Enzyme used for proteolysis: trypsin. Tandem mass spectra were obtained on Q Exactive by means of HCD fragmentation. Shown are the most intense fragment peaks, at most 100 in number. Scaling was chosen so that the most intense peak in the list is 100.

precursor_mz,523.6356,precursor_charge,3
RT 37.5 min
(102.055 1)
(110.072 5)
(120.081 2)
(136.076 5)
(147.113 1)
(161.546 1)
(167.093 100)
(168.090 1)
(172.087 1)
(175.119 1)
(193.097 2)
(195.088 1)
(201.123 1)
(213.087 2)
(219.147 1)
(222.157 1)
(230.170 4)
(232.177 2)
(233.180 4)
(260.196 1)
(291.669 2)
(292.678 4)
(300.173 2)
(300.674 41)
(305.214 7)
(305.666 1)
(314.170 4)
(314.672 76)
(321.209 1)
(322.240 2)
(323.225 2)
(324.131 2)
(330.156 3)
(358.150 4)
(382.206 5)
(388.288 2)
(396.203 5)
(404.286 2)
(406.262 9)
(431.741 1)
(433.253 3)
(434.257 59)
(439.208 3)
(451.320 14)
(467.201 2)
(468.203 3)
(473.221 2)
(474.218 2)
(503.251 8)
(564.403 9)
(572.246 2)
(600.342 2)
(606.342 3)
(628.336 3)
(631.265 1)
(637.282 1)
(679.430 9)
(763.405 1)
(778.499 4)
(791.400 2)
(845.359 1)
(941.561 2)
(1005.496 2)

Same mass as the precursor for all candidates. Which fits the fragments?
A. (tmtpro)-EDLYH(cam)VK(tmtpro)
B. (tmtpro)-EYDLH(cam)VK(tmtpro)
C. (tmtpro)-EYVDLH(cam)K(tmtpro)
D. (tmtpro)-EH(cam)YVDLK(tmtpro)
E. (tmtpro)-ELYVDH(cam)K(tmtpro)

D

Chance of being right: 0.90
What each peak is: immonium E = 102.055, immonium H = 110.072, immonium Y = 136.076, whole tag = 305.214, b2-H2O 2+ = 305.666, b2 2+ = 314.672, internal-H(cam)Y-CO = 330.156, internal-H(cam)Y = 358.150, b3 2+ = 396.203, a1 = 406.262, b1 = 434.257, y1 = 451.320, b5 2+ = 503.251, y2 = 564.403, internal-H(cam)YVD = 572.246, a2 = 600.342, b2 = 628.336, y3 = 679.430, a3 = 763.405, y4 = 778.499, b3 = 791.400, y5 = 941.561, b5 = 1005.496